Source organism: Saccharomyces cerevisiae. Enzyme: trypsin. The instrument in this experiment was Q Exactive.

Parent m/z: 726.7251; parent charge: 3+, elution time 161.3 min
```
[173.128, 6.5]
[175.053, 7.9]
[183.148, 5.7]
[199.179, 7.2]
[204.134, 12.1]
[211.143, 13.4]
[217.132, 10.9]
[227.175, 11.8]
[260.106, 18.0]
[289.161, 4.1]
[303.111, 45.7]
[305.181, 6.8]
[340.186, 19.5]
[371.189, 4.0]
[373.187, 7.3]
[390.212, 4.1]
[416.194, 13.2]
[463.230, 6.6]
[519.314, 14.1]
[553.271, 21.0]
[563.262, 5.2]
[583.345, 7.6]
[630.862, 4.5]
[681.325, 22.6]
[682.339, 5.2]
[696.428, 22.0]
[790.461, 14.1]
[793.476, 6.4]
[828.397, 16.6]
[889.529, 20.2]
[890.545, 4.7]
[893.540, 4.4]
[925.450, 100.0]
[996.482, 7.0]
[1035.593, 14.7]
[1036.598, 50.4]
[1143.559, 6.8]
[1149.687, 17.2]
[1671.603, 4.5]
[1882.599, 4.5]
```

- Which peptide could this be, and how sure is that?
  LLVQEIPLEFAPFQYTNR
Estimated probability: 99%
Runners-up: nothing close

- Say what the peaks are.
  183.148 = int(IP-CO); 199.179 = a2; 211.143 = int(IP); 227.175 = b2; 289.161 = y2; 340.186 = int(EIP); 371.189 = int(QEI); 373.187 = y3-NH3; 390.212 = y3; 463.230 = y7^2+; 553.271 = y4; 583.345 = b5; 681.325 = y5; 696.428 = b6; 793.476 = b7; 828.397 = y6; 889.529 = b8-NH3; 925.450 = y7; 996.482 = y8; 1035.593 = b9; 1143.559 = y9

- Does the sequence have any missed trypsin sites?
  There are none.